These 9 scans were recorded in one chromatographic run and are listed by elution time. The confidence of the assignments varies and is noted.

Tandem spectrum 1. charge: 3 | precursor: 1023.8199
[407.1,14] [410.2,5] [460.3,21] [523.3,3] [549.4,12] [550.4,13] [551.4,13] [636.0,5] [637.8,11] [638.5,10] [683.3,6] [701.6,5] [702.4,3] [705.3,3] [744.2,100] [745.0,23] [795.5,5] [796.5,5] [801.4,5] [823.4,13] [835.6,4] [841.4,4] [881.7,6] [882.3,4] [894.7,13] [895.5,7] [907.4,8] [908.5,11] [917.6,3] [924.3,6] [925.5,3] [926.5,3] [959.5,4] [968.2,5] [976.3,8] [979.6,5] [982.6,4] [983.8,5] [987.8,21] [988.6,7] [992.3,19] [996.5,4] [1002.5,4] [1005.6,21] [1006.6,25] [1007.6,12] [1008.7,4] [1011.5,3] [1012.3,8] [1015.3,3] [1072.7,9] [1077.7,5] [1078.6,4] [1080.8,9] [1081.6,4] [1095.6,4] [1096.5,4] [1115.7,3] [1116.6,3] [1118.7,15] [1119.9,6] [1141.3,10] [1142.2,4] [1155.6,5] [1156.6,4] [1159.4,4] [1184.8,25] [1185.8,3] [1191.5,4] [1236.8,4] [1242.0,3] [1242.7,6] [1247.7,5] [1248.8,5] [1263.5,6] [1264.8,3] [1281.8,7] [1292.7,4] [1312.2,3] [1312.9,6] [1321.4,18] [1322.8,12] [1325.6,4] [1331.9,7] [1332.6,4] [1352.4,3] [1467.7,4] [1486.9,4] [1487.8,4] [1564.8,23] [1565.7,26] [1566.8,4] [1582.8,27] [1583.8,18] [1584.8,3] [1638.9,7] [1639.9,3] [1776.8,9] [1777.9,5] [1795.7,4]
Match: EGLQGTDSHVAGEWDPDRPLSISVDTMR via the M+1 peak (secure, 99%)
Modifications: none; Formula: C129H202N38O47S; Calculated mass: 3067.4305 Da; Explained intensity: 45%; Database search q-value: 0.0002
Fragment annotation:
407.1,y_3
637.8,y_11++
744.2,y_13++
894.7,y_15++
907.4,b_9-H2O
908.5,y_8
976.3,b_18++
987.8,y_17++
1006.6,b_10-H2O
1007.6,b_10-H2O M+1
1095.6,b_11
1118.7,y_10
1119.9,y_10 M+1
1141.3,y_20++
1184.8,y_21++
1281.8,b_13
1292.7,y_23++
1321.4,y_24++
1322.8,b_25-H2O++
1467.7,b_14
1486.9,y_13
1582.8,b_15
1583.8,b_15 M+1
1776.8,b_17-H2O
1777.9,b_17-H2O M+1

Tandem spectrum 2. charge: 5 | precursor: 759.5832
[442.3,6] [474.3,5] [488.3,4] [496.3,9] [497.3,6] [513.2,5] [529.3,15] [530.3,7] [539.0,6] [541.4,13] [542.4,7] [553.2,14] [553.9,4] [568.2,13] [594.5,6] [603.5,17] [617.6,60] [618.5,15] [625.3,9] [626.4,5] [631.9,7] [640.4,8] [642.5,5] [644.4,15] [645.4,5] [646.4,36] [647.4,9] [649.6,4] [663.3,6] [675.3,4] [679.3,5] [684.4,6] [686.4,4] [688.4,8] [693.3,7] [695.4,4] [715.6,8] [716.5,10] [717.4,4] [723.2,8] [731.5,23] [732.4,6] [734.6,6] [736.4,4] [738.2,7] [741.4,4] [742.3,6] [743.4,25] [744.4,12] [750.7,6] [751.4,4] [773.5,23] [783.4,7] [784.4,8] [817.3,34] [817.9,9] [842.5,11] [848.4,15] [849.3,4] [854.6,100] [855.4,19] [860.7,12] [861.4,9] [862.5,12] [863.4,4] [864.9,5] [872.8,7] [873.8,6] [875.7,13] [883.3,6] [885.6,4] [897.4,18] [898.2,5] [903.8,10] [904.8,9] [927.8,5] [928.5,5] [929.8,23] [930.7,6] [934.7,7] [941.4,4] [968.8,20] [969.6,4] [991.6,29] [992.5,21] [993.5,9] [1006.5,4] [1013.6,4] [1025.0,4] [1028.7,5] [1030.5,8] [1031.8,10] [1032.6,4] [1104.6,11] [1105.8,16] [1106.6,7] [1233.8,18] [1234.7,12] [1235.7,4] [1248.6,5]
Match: KLAEVTGYEIEPADDLIESSSDN[Deamidated]GAYITVHSAIKR via the M+1 peak (favoured, 65%); else something unlisted (outside chance, 35%)
Fragment annotation:
442.3,b_4
496.3,b_9++
541.4,b_5
553.2,b_10++
617.6,b_11++
642.5,b_6
646.4,y_18+++
773.5,y_14++
817.3,y_15++
854.6,y_24+++
860.7,y_16++
862.5,b_8
863.4,b_8 M+1
897.4,y_25+++
929.8,b_17++
968.8,y_18++
991.6,b_9
992.5,b_9 M+1
1104.6,b_10
1233.8,b_11
1234.7,b_11 M+1

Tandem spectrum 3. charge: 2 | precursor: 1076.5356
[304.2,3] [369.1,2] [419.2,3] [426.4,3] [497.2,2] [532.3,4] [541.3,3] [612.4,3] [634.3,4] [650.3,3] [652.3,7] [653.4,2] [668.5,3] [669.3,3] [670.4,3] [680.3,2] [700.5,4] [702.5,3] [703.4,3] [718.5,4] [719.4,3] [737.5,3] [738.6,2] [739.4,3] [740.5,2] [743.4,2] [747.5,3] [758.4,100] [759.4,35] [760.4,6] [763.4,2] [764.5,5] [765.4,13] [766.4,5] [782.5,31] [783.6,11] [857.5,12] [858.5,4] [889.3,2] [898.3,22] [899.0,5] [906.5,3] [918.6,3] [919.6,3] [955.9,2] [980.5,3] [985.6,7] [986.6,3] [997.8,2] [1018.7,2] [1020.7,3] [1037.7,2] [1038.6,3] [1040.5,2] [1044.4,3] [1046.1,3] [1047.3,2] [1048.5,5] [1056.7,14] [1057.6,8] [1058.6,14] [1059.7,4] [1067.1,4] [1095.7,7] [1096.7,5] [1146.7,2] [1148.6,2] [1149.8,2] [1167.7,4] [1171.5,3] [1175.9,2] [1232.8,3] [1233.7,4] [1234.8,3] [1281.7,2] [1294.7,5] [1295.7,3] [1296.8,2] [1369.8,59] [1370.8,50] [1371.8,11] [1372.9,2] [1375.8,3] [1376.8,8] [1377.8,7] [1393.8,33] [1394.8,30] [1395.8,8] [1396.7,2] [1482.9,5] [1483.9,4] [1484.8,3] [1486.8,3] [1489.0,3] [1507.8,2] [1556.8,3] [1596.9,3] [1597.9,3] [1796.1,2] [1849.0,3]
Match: AGIDPTNLPTDAQVPELDER via the M+1 peak (probable, 95%)
Modifications: none; Formula: C91H147N25O35; Calculated mass: 2150.0491 Da; Explained intensity: 72%; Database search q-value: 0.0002
Fragment annotation:
304.2,y_2
419.2,y_3
426.4,a_5
532.3,y_4
652.3,b_7-NH3
653.4,b_7-NH3 M+1
758.4,y_6
759.4,y_6 M+1
764.5,b_8-H2O
765.4,b_8-NH3
766.4,b_8-NH3 M+1
782.5,b_8
783.6,b_8 M+1
857.5,y_7
858.5,y_7 M+1
898.3,y_16++
980.5,b_10
985.6,y_8
986.6,y_8 M+1
1038.6,y_9-H2O
1056.7,y_9
1057.6,y_9 M+1
1095.7,b_11
1096.7,b_11 M+1
1148.6,b_12-H2O
1294.7,b_13
1295.7,b_13 M+1
1369.8,y_12
1370.8,y_12 M+1
1375.8,b_14-H2O
1376.8,b_14-NH3
1377.8,b_14-NH3 M+1
1393.8,b_14
1394.8,b_14 M+1
1482.9,y_13
1483.9,y_13 M+1
1596.9,y_14
1597.9,y_14 M+1

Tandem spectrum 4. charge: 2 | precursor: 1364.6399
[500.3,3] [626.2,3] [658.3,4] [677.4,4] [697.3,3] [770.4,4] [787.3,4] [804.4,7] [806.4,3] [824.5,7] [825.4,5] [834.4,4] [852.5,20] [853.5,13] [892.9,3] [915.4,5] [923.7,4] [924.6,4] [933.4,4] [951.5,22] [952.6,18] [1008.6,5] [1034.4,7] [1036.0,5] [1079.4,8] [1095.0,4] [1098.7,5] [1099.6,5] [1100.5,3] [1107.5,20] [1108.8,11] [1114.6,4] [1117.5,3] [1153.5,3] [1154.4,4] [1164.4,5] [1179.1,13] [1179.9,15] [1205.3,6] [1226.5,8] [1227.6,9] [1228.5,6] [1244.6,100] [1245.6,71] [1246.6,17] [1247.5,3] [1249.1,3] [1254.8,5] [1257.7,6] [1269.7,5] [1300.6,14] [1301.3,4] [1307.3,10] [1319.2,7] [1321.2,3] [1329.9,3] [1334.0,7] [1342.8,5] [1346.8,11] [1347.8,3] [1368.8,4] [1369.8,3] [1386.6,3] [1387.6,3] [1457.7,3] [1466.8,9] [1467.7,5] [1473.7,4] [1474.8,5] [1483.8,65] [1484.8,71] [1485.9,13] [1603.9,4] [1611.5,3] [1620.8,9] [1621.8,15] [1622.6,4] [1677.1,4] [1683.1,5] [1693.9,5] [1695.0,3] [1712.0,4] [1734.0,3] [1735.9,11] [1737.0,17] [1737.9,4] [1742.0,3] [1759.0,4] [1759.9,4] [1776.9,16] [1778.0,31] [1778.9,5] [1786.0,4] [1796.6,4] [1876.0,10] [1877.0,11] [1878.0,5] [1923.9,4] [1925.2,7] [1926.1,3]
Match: DVWVASGHVGVFN[Deamidated]DPLTEC[Carbamidomethyl]LSC[Carbamidomethyl]HK (favoured, 65%); else DVWVASGHVGVFNDPLTEC[Carbamidomethyl]LSC[Carbamidomethyl]HK via the M+1 peak (outside chance, 25%)
Deamidation and a 13C precursor both add about 1 Da.
Fragment annotation (top candidate):
500.3,b_4
804.4,y_6
824.5,a_8
834.4,b_8-H2O
852.5,b_8
853.5,b_8 M+1
933.4,y_7
951.5,b_9
1008.6,b_10
1036.0,y_18++
1107.5,b_11
1227.6,y_10-NH3
1228.5,y_10-NH3 M+1
1244.6,y_10
1245.6,y_10 M+1
1254.8,b_12
1257.7,y_22++
1307.3,y_23++
1457.7,y_12-NH3
1466.8,b_14-H2O
1474.8,y_12
1484.8,b_14
1485.9,b_14 M+1
1621.8,y_13
1778.0,y_15 or b_17-H2O

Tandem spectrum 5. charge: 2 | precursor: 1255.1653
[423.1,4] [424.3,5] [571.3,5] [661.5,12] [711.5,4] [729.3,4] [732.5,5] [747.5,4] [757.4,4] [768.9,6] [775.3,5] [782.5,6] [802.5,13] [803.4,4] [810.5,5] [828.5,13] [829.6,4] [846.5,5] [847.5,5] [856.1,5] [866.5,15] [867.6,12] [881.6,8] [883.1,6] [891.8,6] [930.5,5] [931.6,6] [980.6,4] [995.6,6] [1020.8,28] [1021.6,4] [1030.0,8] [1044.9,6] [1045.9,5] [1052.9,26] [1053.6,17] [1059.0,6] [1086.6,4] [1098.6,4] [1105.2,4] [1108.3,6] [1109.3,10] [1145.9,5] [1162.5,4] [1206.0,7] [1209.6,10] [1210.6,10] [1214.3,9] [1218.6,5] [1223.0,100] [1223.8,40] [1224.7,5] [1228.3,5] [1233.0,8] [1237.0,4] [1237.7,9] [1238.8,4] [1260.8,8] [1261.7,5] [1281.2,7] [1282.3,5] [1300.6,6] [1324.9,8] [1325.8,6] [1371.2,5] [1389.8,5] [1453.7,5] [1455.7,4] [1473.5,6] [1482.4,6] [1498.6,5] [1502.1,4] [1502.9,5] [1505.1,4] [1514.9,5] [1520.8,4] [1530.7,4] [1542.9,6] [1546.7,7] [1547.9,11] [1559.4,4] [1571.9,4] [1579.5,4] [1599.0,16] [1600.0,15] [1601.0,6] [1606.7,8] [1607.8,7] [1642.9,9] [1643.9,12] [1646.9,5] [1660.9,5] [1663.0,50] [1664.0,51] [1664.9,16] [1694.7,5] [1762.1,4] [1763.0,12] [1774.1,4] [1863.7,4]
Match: FTGVPGSTVPIKDTIEGFQM[Oxidation]IVR via the M+1 peak (probable, 85%); else FTGVPGSTVPIKDTIEGFQ[Deamidated]M[Oxidation]IVR (outside chance, 5%)
Deamidation and a 13C precursor both add about 1 Da.
Modifications: oxidation on M20; Formula: C113H182N28O34S; Calculated mass: 2507.3094 Da; Explained intensity: 24%; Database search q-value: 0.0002
Fragment annotation (top candidate):
729.3,b_8-H2O
747.5,b_8
828.5,b_9-H2O
829.6,b_9-H2O M+1
846.5,b_9
866.5,y_7
881.6,y_15++
995.6,y_8
1109.3,b_21-H2O++
1209.6,y_10
1324.9,y_11
1325.8,y_11 M+1
1547.9,y_13-H2O
1642.9,b_16
1663.0,y_14
1664.0,y_14 M+1
1762.1,y_15

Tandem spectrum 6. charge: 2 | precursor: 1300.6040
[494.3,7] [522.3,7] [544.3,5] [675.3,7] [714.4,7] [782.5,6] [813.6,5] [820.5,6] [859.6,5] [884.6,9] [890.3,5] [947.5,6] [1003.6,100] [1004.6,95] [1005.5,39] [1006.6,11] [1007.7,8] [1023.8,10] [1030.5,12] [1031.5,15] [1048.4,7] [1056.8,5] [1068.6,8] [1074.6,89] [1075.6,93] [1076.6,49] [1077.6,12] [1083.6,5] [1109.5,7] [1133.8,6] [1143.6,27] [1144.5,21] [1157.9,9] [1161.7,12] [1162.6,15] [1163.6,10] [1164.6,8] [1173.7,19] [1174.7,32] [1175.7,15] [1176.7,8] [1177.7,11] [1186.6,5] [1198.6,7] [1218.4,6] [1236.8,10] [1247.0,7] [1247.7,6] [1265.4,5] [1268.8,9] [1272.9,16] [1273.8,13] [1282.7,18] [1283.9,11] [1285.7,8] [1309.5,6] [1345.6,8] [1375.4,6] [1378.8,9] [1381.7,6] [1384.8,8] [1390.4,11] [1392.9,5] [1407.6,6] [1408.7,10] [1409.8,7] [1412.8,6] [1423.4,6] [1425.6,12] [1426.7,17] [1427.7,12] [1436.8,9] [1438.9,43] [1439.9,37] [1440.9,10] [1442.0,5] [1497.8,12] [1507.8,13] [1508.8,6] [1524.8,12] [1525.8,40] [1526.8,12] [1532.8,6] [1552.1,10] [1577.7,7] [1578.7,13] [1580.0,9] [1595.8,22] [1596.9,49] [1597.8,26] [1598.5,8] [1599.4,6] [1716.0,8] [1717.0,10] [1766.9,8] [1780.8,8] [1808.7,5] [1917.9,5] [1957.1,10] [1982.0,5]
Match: SYVDAFSDYDYVVAPSGSC[Carbamidomethyl]VAAVR via the M+2 peak (probable, 90%)
Modifications: carbamidomethylation on C19; Formula: C115H168N28O39S; Calculated mass: 2597.1744 Da; Explained intensity: 25%; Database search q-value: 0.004
Fragment annotation:
675.3,y_6
1003.6,y_10
1030.5,b_9-H2O
1074.6,y_11
1163.6,b_10
1164.6,b_10 M+1
1173.7,y_12
1174.7,y_22++
1272.9,y_13
1273.8,y_13 M+1
1407.6,b_12-H2O
1425.6,b_12
1524.8,b_13
1532.8,y_15-H2O
1577.7,b_14-H2O
1595.8,b_14

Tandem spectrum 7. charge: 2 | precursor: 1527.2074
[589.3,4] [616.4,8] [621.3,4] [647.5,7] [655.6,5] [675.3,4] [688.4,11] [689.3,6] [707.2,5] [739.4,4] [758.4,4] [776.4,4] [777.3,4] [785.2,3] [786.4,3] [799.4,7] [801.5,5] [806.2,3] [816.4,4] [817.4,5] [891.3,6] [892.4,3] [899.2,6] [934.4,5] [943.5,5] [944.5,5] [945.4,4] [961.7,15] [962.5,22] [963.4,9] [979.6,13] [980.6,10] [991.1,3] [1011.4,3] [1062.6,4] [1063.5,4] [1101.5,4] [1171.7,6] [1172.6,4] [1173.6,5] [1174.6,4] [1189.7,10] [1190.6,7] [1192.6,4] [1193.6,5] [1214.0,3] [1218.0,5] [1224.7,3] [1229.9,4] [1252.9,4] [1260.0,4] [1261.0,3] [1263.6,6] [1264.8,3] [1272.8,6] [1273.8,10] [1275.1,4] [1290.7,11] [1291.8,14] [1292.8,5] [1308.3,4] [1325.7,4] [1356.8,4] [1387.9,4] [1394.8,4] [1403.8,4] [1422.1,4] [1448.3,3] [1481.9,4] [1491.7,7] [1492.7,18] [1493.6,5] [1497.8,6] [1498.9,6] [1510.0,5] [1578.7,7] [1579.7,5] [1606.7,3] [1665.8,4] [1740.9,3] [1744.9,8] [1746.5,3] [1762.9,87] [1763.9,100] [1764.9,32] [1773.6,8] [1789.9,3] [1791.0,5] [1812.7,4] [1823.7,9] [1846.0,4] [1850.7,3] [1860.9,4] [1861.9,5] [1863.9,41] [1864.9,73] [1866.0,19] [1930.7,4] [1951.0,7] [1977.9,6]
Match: VNELC[Carbamidomethyl]SIYPITPSSPMAETADEWSAAGR via the M+1 peak (probable, 95%); else VN[Deamidated]ELC[Carbamidomethyl]SIYPITPSSPMAETADEWSAAGR (outside chance, 5%)
Deamidation and a 13C precursor both add about 1 Da.
Modifications: carbamidomethylation on C5; Formula: C131H202N34O46S2; Calculated mass: 3051.3954 Da; Explained intensity: 47%; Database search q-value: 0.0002
Fragment annotation (top candidate):
616.4,b_5
647.5,y_6
799.4,b_7-NH3
816.4,b_7
961.7,b_8-H2O
962.5,y_9 or b_8-NH3
979.6,b_8
980.6,b_8 M+1
1171.7,b_10-H2O
1189.7,b_10
1190.6,b_10 M+1
1192.6,y_11
1263.6,y_12
1272.8,b_11-H2O
1273.8,b_11-NH3
1290.7,b_11
1394.8,y_13
1491.7,y_14
1665.8,y_16
1744.9,y_17-H2O
1762.9,y_17
1763.9,y_17 M+1
1789.9,b_16
1846.0,y_18-H2O
1860.9,b_17
1861.9,b_17 M+1
1863.9,y_18

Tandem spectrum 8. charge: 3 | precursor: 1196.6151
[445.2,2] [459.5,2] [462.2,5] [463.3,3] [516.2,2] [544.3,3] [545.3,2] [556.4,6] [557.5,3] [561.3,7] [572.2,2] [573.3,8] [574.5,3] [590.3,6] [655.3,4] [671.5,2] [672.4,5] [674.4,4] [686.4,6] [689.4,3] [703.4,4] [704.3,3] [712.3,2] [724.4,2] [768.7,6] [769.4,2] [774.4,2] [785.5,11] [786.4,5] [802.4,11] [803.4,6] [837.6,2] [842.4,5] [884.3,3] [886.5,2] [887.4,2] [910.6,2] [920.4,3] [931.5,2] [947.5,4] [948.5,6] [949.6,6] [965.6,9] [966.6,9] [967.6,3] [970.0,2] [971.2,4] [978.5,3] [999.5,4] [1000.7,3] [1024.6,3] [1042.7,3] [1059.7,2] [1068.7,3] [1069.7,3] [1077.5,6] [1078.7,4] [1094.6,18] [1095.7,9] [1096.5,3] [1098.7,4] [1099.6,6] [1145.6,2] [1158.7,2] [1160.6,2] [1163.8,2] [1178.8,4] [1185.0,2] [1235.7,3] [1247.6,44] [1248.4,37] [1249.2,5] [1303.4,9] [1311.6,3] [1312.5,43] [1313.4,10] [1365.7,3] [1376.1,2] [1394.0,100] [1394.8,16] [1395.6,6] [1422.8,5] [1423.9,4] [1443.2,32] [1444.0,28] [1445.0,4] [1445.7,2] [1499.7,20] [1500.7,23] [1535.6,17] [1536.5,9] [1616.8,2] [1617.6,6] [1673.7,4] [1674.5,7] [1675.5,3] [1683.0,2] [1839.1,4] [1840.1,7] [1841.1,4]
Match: IQNYALVYEPAELEDGVFIGPAVVLTN[Deamidated]DHFPR (probable, 90%)
Modifications: deamidation on N27; Formula: C166H247N39O50; Calculated mass: 3586.7984 Da; Explained intensity: 53%
Fragment annotation:
556.4,y_4
557.5,y_4 M+1
573.3,b_5-NH3
574.5,b_5-NH3 M+1
590.3,b_5
671.5,y_5
686.4,b_6-NH3
703.4,b_6
785.5,b_7-NH3
802.4,b_7
803.4,b_7 M+1
887.4,y_7
947.5,b_8-H2O
948.5,b_8-NH3
965.6,b_8
1042.7,y_19++
1094.6,b_9
1095.7,b_9 M+1
1099.6,y_9
1247.6,y_23++
1303.4,y_24-H2O++
1312.5,y_24++
1394.0,y_25++
1443.2,y_26++
1499.7,y_27++
1535.6,y_28++
1840.1,y_17
1841.1,y_17 M+1

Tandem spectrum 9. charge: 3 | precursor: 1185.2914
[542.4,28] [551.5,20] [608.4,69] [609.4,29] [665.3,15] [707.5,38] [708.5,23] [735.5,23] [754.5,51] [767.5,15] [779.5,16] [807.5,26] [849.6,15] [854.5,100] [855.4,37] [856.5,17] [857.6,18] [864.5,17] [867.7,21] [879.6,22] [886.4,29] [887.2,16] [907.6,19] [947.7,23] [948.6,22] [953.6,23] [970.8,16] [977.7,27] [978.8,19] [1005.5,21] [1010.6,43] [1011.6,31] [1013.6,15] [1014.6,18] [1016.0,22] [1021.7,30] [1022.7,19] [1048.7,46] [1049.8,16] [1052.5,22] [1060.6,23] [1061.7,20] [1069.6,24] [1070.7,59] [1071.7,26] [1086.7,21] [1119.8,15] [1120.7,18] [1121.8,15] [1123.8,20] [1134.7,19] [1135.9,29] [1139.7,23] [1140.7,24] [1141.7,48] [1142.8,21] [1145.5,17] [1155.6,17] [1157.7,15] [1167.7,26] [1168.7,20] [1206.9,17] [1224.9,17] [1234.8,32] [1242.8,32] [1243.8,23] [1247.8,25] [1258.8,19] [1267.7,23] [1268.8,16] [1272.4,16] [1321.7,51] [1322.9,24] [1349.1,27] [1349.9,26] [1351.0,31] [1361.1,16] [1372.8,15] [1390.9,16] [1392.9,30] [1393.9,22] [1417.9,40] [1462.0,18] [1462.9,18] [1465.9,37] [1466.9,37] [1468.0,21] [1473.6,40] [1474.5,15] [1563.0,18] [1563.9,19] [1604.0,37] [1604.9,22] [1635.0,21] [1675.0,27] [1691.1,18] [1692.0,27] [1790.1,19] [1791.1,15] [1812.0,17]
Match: LPVVMFVAGGVATPADAALVM[Oxidation]QMGAEGVFVGSGIFK via the M+1 peak (uncertain, 50%); else LPVVMFVAGGVATPADAALVMQM[Oxidation]GAEGVFVGSGIFK via the M+1 peak (outside chance, 35%)
Too few site-determining ions to place the modification firmly.
Fragment annotation (top candidate):
551.5,y_5
608.4,y_6
609.4,y_6 M+1
707.5,y_7
708.5,y_7 M+1
854.5,y_8
855.4,y_8 M+1
857.6,b_8
953.6,y_9
1010.6,y_10
1011.6,y_10 M+1
1070.7,b_11
1071.7,b_11 M+1
1139.7,y_11
1141.7,b_12
1142.8,b_12 M+1
1206.9,y_24++
1267.7,y_13
1268.8,y_13 M+1
1272.4,b_26++
1321.7,b_14-H2O
1322.9,b_14-H2O M+1
1349.1,y_28++
1473.6,b_30++

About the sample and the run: Sample species: Cutibacterium granulosum DSM 20700. For digestion, trypsin was used. Setup: Orbitrap Fusion Lumos, CID. Low-resolution MS/MS; allow 0.5 m/z on fragment masses.